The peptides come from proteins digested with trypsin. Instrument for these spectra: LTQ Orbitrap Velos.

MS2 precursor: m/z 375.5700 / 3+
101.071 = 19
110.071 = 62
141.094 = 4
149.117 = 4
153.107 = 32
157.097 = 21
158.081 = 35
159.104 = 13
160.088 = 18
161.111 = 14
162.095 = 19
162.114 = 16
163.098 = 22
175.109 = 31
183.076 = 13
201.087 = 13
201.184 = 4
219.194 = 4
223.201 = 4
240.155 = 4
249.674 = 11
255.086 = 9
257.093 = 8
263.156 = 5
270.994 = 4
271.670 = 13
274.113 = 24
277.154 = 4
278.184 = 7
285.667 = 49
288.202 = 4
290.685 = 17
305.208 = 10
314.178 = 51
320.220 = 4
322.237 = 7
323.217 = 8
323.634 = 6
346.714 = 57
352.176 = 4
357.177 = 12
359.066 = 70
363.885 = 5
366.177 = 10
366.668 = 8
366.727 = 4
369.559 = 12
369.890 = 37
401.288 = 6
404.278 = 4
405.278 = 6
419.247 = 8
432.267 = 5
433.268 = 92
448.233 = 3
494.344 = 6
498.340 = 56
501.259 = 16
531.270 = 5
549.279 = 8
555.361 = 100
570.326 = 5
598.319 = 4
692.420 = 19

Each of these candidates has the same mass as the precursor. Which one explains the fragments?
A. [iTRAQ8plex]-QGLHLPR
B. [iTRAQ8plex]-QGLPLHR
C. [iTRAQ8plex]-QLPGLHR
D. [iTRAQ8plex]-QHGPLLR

Answer: D

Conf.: 85%
Assignments: 101.071 -> imm Q, 110.071 -> imm H, 249.674 -> y4++, 277.154 -> b2-NH3++, 278.184 -> y5++, 285.667 -> b2++, 288.202 -> y2+, 314.178 -> b3++, 346.714 -> y6++, 369.559 -> prec-H2O+++, 369.890 -> prec-NH3+++, 401.288 -> y3+, 405.278 -> a1+, 419.247 -> b5++, 433.268 -> b1+, 498.340 -> y4+, 555.361 -> y5+, 570.326 -> b2+, 692.420 -> y6+